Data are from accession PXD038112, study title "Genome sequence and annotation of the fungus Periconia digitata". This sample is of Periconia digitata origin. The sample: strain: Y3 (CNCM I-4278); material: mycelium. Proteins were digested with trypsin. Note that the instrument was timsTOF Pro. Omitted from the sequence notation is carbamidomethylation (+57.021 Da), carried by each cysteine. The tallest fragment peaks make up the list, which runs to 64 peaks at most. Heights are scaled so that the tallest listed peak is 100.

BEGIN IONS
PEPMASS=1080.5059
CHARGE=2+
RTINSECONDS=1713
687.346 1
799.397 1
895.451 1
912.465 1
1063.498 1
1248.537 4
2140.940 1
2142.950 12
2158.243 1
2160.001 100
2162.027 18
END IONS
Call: TLDQINNISTGDSEGPAWNK
Estimated probability: 0.60
Alternative assignments: another sequence or form (confidence 0.40)
Neutral mass: 2158.997 Da
Interpreted peaks: y_12 at 1248.54, b_7 at 799.40, b_8 at 912.47, b_8-NH3 at 895.45